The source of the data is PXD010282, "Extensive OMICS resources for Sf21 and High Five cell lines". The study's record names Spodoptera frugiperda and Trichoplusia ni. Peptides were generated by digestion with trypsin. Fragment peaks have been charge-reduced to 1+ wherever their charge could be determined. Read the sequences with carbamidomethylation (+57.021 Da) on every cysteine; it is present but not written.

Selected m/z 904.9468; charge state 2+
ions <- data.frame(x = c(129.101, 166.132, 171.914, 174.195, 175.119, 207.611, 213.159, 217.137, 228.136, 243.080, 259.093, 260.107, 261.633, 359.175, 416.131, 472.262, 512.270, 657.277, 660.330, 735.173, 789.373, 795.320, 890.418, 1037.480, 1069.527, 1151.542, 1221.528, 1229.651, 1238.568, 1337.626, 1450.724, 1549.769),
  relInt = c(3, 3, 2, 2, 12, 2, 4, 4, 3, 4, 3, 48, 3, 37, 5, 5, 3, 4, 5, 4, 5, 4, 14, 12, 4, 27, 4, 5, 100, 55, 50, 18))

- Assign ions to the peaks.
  [(175.119, "y1 +R"), (660.330, "y5"), (789.373, "y6 +E"), (890.418, "y7 +T"), (1037.480, "y8 +F"), (1151.542, "y9 +N"), (1238.568, "y10 +S"), (1337.626, "y11 +V"), (1450.724, "y12 +L"), (1549.769, "y13 +V"), (260.107, "b2 +MQ"), (359.175, "b3 +V"), (472.262, "b4 +L"), (1221.528, "y10-NH3"), (243.080, "b2-NH3"), (213.159, "int. VL"), (228.136, "int. QV"), (259.093, "int. EE")]

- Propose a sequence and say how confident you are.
  MQVLVSNFTEEQLDR
Assignment confidence: 99%

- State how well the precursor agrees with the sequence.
  Calculation gives m/z 904.9460, hence an error of +0.9 ppm.